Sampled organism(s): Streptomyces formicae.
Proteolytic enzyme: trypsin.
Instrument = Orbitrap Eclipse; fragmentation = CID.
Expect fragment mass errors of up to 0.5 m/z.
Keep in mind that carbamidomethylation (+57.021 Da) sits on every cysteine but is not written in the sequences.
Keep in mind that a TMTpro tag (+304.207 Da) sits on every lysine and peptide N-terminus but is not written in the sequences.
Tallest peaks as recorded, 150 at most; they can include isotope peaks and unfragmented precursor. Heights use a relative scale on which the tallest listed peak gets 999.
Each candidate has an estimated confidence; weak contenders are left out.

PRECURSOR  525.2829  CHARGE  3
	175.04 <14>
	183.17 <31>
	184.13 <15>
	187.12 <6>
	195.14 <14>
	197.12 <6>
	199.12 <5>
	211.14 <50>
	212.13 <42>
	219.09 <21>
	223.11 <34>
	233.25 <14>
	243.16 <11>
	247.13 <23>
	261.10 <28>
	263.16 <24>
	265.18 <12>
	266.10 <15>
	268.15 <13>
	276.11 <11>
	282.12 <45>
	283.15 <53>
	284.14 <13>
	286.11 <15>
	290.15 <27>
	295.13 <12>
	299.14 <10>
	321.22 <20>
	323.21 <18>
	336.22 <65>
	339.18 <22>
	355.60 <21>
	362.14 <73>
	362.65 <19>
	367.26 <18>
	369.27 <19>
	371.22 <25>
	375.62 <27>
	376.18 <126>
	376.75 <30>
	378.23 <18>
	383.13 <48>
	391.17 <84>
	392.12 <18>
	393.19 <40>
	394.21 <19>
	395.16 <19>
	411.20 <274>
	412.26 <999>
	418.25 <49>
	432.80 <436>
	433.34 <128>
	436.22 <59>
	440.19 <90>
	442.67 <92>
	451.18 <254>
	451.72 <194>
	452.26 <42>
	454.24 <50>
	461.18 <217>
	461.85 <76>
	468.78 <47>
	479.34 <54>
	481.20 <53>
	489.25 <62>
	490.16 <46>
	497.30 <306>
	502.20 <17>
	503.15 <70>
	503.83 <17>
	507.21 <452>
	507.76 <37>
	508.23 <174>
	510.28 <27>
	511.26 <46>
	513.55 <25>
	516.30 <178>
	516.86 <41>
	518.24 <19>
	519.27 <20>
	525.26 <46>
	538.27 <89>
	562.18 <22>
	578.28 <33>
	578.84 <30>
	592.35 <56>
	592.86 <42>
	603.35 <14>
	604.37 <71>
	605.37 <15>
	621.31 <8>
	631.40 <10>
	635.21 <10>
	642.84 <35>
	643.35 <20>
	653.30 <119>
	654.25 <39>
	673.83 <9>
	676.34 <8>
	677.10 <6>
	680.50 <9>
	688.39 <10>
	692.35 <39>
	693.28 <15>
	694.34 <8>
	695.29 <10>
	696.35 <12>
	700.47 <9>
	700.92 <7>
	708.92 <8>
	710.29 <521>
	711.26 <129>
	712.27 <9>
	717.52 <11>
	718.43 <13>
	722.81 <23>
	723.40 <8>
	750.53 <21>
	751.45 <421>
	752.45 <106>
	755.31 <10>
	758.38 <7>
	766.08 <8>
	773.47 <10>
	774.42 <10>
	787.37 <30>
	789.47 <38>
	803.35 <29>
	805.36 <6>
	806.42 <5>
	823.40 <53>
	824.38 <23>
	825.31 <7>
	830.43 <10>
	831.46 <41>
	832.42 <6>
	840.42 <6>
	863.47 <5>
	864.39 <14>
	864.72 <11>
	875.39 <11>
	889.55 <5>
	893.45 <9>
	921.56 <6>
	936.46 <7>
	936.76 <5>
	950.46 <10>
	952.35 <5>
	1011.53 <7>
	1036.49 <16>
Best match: LWFLGDFTDR, probability 99%
Modifications: only the fixed ones | Elemental formula: C69[13C]7H109N15[15N]2O19 | Monoisotopic mass: 1572.8261 Da | Precursor mass error: +0.5 ppm | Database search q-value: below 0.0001 | Order not fixed by the main ion series: D9-R10
Explained peaks: y2+ (290.15) | y3+ (391.17) | y4+ (538.27) | y5+ (653.30) | y6+ (710.29) | y7+ (823.40) | y7++ (412.26) | y9++ (578.84) | b1+ (418.25) | b2+ (604.37) | b3+ (751.45) | b3++ (376.18) | b4++ (432.80) | b5++ (461.18) | b7++ (592.35) | b8++ (642.84) | y3+ isotope (392.12) | b2+ isotope (605.37) | y5+ isotope (654.25) | y6+ isotope (711.26) | b3+ isotope (752.45) | y7+ isotope (824.38)